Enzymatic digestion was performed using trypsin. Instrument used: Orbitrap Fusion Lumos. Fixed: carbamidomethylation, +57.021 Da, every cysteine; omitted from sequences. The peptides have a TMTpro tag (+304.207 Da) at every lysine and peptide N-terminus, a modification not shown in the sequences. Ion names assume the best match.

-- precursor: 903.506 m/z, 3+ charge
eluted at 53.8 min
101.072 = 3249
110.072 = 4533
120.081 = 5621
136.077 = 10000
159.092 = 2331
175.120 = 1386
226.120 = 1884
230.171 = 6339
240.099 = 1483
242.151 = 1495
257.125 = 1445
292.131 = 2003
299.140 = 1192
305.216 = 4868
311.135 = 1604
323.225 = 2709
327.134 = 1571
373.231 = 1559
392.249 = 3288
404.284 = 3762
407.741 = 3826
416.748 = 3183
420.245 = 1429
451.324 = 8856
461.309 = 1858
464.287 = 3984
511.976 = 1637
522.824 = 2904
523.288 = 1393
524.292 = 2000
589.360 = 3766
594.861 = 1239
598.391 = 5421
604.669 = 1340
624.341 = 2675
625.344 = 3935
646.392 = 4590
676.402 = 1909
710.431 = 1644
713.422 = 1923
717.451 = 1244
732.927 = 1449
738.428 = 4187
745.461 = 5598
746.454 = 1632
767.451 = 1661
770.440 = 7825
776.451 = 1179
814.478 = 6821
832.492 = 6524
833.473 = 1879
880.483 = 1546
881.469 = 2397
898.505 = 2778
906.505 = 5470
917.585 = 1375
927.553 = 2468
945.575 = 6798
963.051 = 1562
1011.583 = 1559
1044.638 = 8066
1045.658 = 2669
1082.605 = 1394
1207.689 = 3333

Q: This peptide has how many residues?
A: The peptide has 19 residues.

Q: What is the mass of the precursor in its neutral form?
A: Neutral mass: 2707.496 Da; formula: (m/z − 1.00728) × 3.

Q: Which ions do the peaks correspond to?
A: 101.072 immonium Q, 120.081 immonium F, 136.077 immonium Y, 242.151 internal LQ, 257.125 internal QQ, 292.131 internal YQ, 299.140 internal YY-CO, 305.216 cleaved tag, 327.134 internal YY, 404.284 b1, 451.324 y1, 461.309 b2, 589.360 b3, 598.391 y2, 646.392 b4, 713.422 y3, 745.461 b5, 770.440 y4, 814.478 b6-H2O, 832.492 b6, 880.483 y5-H2O, 881.469 y5-NH3, 898.505 y5, 917.585 a7, 927.553 b7-H2O, 945.575 b7, 1011.583 y6, 1044.638 b8, 1082.605 y7, 1207.689 b9

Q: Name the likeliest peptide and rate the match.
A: VGQGVSLVYYQQALQGDFK [confident]